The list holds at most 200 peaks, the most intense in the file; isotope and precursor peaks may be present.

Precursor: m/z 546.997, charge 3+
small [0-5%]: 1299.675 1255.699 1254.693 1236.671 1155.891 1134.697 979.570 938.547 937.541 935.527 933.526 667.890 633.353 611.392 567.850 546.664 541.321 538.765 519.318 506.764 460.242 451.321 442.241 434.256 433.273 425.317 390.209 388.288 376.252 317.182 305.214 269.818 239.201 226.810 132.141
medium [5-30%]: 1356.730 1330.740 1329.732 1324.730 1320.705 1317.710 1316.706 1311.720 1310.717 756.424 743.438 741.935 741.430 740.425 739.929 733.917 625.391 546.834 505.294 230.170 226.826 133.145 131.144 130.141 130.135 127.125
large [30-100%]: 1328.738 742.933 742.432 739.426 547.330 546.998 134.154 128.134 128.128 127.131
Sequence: (+304.21)-AEQALK(+304.21)QSR
Est. probability: 90%
Modifications: a TMTpro tag on the N-terminus and a TMTpro tag on K6 | Bond coverage: 4 of 8 | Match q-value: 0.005 | Neutral mass: 1637.969 Da | Residues whose order the peaks leave open: A4-K6, Q7-R9
Peak labels: reporter (127.13) | reporter (127.13) | reporter (128.13) | reporter (128.13) | reporter (130.14) | reporter (130.14) | reporter (131.14) | reporter (132.14) | reporter (133.15) | reporter (134.15) | intact tag (305.21) | b1 (376.25) | y3 (390.21) | b2 (505.29) | parent-NH3+++ (541.32) | parent+++ (547.00) | parent+++ 13C (547.33) | y7++ (567.85) | b6++ (625.39) | b3 (633.35) | y7 (1134.70)

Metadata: Cleaved with trypsin. What were the spectra measured on? Orbitrap Fusion Lumos.